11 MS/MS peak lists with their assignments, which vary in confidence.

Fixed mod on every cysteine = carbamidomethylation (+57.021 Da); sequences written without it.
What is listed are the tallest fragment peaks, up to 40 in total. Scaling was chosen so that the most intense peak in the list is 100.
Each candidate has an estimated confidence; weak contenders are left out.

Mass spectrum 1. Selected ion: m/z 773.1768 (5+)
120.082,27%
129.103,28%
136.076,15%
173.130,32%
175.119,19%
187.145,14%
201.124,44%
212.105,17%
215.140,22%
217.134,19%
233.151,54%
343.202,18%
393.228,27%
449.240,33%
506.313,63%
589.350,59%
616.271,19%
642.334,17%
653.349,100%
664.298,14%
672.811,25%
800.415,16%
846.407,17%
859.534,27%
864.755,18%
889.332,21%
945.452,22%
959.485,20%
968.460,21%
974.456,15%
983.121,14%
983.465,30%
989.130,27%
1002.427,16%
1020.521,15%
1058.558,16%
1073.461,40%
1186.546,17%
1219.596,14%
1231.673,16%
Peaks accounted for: {"653.349": "y5", "506.313": "y4", "589.350": "y5-CH4SO", "201.124": "b2", "449.240": "y7^2+", "173.130": "a2", "120.082": "imm. F", "393.228": "y3", "989.130": "b27^3+", "175.119": "y1", "800.415": "y6"}
Interpretation: VTLTM[Oxidation]KEEDDGKFDETTTQGVVHTATNPFM[Oxidation]LAFR
P(correct): 0.60
Could also be: another sequence or form, 0.40
Precursor neutral mass: 3860.848 Da

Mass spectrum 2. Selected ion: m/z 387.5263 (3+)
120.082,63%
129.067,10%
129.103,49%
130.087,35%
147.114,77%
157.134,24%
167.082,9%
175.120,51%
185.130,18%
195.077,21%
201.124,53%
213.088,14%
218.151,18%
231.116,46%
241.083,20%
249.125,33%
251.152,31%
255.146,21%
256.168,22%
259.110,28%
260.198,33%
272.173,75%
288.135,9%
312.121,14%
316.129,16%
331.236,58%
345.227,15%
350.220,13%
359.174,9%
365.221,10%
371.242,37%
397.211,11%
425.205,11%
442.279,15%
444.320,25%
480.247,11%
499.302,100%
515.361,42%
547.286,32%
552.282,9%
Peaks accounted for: {"147.114": "y1", "120.082": "imm. F", "201.124": "y2-NH3", "129.103": "y1-H2O", "130.087": "y1-NH3", "251.152": "b2", "218.151": "y2", "350.220": "b3", "480.247": "y4", "365.221": "y3", "552.282": "b5"}
Interpretation: LHVSDEDFAK
P(correct): 0.99
Could also be: none close
Mass error: +5.3 ppm
Share of listed intensity explained: 31%
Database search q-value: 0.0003
Precursor neutral mass: 1159.557 Da

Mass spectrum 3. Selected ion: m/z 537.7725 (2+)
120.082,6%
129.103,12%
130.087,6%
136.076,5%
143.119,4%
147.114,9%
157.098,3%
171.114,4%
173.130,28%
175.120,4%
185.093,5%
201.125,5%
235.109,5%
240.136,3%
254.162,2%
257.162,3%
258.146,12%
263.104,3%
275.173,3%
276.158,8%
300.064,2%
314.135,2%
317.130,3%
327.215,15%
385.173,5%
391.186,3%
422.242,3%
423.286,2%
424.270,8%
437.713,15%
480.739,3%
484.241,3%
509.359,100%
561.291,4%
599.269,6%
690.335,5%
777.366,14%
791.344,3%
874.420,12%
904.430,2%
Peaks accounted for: {"129.103": "y1-H2O", "147.114": "y1", "130.087": "y1-NH3", "201.125": "y2-NH3", "171.114": "b2", "143.119": "a2", "791.344": "y7", "904.430": "y8"}
Interpretation: VALDEAEEAK
P(correct): 0.90
Could also be: none close
Mass error: +5.9 ppm
Share of listed intensity explained: 13%
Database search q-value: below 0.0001
Precursor neutral mass: 1073.530 Da

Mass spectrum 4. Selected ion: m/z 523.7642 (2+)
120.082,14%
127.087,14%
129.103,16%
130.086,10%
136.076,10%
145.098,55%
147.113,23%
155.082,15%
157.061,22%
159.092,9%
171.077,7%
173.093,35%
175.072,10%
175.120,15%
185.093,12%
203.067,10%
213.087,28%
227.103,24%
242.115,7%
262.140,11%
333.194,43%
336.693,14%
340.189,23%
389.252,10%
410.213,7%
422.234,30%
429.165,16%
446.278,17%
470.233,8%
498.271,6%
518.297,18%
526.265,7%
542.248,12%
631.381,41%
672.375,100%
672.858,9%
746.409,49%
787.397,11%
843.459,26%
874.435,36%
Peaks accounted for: {"672.375": "y5", "145.098": "a2", "333.194": "y2", "874.435": "y7", "173.093": "b2", "213.087": "internal DP", "227.103": "internal PE", "340.189": "internal PEI", "147.113": "y1", "446.278": "y3", "129.103": "y1-H2O", "429.165": "internal SDPE", "155.082": "b2-H2O", "336.693": "y5^2+", "185.093": "internal DP-CO", "787.397": "y6", "175.072": "internal SD-CO", "130.086": "y1-NH3", "203.067": "internal SD", "159.092": "imm. W", "526.265": "internal PEIW", "242.115": "b3-H2O"}
Interpretation: ATSDPEIWK
P(correct): 0.99
Could also be: none close
Mass error: +5.6 ppm
Share of listed intensity explained: 63%
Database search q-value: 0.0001
Precursor neutral mass: 1045.514 Da

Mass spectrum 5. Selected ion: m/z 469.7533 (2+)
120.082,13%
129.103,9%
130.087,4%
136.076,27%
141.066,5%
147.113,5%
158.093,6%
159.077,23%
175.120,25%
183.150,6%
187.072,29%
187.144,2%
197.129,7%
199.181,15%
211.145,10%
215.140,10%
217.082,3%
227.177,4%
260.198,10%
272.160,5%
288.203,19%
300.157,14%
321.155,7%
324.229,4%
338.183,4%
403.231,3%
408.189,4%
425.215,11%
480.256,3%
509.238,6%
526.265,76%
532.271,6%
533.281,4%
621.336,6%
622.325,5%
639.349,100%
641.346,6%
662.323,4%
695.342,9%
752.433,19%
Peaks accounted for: {"639.349": "y5", "526.265": "y4", "187.072": "b2", "136.076": "imm. Y", "175.120": "y1", "159.077": "a2", "752.433": "y6", "199.181": "internal II-CO", "300.157": "b3", "425.215": "y3", "215.140": "internal IT", "197.129": "internal IT-H2O", "321.155": "y2-NH3", "621.336": "y5-H2O", "158.093": "y1-NH3", "509.238": "y4-NH3", "622.325": "y5-NH3", "272.160": "a3", "408.189": "y3-NH3", "338.183": "y2", "227.177": "internal II", "403.231": "y7-H2O^2+", "187.144": "internal IT-CO"}
Interpretation: DAIITSYR
P(correct): 0.99
Could also be: none close
Mass error: +5.5 ppm
Share of listed intensity explained: 77%
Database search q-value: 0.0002
Precursor neutral mass: 937.492 Da

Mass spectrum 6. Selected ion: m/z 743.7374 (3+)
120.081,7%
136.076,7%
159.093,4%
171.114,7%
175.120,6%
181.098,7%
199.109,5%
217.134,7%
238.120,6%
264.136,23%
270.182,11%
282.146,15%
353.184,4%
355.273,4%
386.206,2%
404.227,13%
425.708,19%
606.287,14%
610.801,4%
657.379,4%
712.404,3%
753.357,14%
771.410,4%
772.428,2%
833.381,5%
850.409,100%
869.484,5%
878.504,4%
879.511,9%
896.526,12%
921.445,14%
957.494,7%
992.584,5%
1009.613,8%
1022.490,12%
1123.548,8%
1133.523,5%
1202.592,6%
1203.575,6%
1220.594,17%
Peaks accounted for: {"850.409": "y7", "425.708": "y7^2+", "1220.594": "y11", "753.357": "y6", "921.445": "y8", "606.287": "y5", "404.227": "y3", "1022.490": "y9", "896.526": "b9", "270.182": "b3", "1123.548": "y10", "1009.613": "b10", "181.098": "internal PT-H2O", "120.081": "imm. F", "171.114": "internal GL", "1202.592": "y11-H2O", "1203.575": "y11-NH3", "175.120": "y1", "833.381": "y7-NH3", "199.109": "internal PT", "992.584": "b10-NH3", "878.504": "b9-H2O", "610.801": "y11^2+", "712.404": "b7", "386.206": "internal NSIA"}
Interpretation: VGLIQNSIALPTTAPFSDQTR
P(correct): 0.99
Could also be: none close
Mass error: +4.6 ppm
Share of listed intensity explained: 75%
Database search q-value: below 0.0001
Precursor neutral mass: 2228.190 Da

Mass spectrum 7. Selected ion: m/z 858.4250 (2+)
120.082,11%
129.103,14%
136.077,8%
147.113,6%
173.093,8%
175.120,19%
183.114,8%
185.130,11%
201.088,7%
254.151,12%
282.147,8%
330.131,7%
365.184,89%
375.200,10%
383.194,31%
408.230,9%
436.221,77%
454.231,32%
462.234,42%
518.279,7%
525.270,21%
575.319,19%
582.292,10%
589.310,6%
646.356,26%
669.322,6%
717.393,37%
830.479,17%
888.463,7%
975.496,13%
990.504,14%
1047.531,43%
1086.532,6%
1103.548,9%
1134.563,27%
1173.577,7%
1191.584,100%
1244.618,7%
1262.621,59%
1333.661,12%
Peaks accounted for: {"1191.584": "y12", "365.184": "b4-H2O", "436.221": "b5-H2O", "1262.621": "y13", "1047.531": "y10", "462.234": "y4", "717.393": "y7", "454.231": "b5", "383.194": "b4", "1134.563": "y11", "646.356": "y6", "525.270": "b6", "175.120": "y1", "575.319": "y5", "830.479": "y8", "990.504": "y9", "1333.661": "y14", "254.151": "a3", "185.130": "internal IA", "582.292": "b7", "375.200": "y3", "282.147": "b3", "173.093": "internal TA", "1244.618": "y13-H2O", "1173.577": "y12-H2O", "201.088": "internal AE", "669.322": "b8"}
Interpretation: [Gln->pyro-Glu]-QAVTAAGSGCIAALSAER
P(correct): 0.99
Could also be: none close
Mass error: +2.7 ppm
Share of listed intensity explained: 87%
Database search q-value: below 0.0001
Precursor neutral mass: 1714.835 Da

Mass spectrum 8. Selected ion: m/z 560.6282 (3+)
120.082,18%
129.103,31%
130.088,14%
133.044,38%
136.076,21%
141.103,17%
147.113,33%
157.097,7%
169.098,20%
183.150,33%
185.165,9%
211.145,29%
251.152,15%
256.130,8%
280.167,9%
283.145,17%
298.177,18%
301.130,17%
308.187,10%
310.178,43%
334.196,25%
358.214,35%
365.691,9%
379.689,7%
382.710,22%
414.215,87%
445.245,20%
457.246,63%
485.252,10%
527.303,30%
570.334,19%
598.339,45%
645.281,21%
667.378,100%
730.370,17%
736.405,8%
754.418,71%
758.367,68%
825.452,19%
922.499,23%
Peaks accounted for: {"667.378": "y5", "414.215": "b3", "754.418": "y6", "758.367": "b6", "457.246": "y3", "598.339": "b5", "310.178": "y2", "133.044": "imm. C(cam)", "358.214": "internal PIF", "147.113": "y1", "183.150": "internal PI-CO", "129.103": "y1-H2O", "527.303": "b4", "211.145": "internal PI", "334.196": "y5^2+", "922.499": "y8", "136.076": "imm. Y", "169.098": "internal PA", "445.245": "internal SPIF", "825.452": "y7", "570.334": "y4", "120.082": "imm. F", "298.177": "internal SPI", "141.103": "internal PA-CO", "730.370": "a6", "301.130": "internal YH", "251.152": "internal HL", "130.088": "y1-NH3", "485.252": "internal YHLA", "280.167": "internal SPI-H2O", "256.130": "internal PAS", "736.405": "y6-H2O", "379.689": "b6^2+"}
Interpretation: IYHLACPASPIFYK
P(correct): 0.99
Could also be: none close
Mass error: +5.1 ppm
Share of listed intensity explained: 91%
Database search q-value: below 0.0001
Precursor neutral mass: 1678.863 Da

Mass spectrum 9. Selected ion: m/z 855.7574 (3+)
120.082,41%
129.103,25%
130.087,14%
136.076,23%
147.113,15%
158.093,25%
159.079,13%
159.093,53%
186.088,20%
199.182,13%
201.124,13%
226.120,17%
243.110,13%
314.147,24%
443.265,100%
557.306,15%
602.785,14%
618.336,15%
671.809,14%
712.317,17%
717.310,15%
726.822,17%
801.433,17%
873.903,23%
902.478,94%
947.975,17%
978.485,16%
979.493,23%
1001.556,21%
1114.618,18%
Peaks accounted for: {"443.265": "y4", "902.478": "y8", "158.093": "a2", "129.103": "y1-H2O", "314.147": "b4", "873.903": "b17-H2O^2+", "1001.556": "y9", "186.088": "b2", "226.120": "internal PQ", "801.433": "y7", "147.113": "y1", "557.306": "y5", "717.310": "b14-H2O^2+", "602.785": "b12^2+", "130.087": "y1-NH3", "243.110": "b3", "201.124": "y2-NH3"}
Interpretation: NAGAVIHSHGMESCLVTMLNPQAK
P(correct): 0.90
Could also be: none close
Mass error: +8.0 ppm
Share of listed intensity explained: 63%
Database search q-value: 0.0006
Precursor neutral mass: 2564.250 Da

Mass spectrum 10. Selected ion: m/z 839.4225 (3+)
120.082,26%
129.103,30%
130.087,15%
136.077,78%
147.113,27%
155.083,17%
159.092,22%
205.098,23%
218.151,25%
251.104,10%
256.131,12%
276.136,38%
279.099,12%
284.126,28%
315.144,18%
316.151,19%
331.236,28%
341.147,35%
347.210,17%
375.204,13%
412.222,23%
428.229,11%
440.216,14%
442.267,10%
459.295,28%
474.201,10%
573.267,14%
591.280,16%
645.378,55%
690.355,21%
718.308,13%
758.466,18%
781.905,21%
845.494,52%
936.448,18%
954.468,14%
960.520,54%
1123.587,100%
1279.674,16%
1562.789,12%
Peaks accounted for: {"1123.587": "y9", "136.077": "imm. Y", "645.378": "y5", "960.520": "y8", "845.494": "y7", "276.136": "b3", "341.147": "internal PGEG", "129.103": "y1-H2O", "284.126": "internal PGE", "331.236": "y3", "459.295": "y4", "147.113": "y1", "120.082": "imm. F", "218.151": "y2", "205.098": "b2", "159.092": "imm. W", "781.905": "y14^2+", "690.355": "b7", "316.151": "internal VSE", "758.466": "y6", "936.448": "b9-H2O", "155.083": "internal PG", "347.210": "a4", "1279.674": "y11", "591.280": "b6", "130.087": "y1-NH3", "954.468": "b9", "573.267": "b6-H2O", "440.216": "internal PGEGV", "375.204": "b4", "256.131": "internal TPG", "279.099": "internal YD", "1562.789": "y14", "428.229": "internal LWQ", "251.104": "internal YD-CO", "442.267": "y4-NH3"}
Interpretation: FGAVSEVYTPGEGVYDSLWQLAK
P(correct): 0.99
Could also be: none close
Mass error: +7.4 ppm
Share of listed intensity explained: 94%
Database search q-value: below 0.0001
Precursor neutral mass: 2515.246 Da

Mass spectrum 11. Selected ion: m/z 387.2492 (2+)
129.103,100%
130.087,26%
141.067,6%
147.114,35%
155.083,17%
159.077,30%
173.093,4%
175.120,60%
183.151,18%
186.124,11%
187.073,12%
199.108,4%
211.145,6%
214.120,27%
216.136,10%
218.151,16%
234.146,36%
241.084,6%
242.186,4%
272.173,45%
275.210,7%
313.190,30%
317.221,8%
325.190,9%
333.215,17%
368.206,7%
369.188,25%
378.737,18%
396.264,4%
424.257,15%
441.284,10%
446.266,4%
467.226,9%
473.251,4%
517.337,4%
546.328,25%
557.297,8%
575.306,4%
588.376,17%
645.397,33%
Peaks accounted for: {"129.103": "y1-H2O", "234.146": "y2", "147.114": "y1", "645.397": "y6", "313.190": "internal VNV", "130.087": "y1-NH3", "546.328": "y5", "378.737": "parent-NH3^2+", "333.215": "y3", "424.257": "b4-NH3", "216.136": "y2-H2O", "441.284": "b4", "325.190": "b3-NH3", "211.145": "b2-NH3"}
Interpretation: KVNVVSK
P(correct): 0.99
Could also be: none close
Mass error: +4.1 ppm
Share of listed intensity explained: 51%
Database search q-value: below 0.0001
Precursor neutral mass: 772.484 Da

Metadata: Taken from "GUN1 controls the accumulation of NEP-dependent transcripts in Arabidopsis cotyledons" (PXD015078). Sampled organism(s): Arabidopsis thaliana. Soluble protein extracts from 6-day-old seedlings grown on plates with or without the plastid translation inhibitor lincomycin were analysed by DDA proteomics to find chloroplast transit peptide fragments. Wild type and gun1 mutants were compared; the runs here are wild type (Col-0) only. enzyme=trypsin. The spectra were recorded on Q Exactive.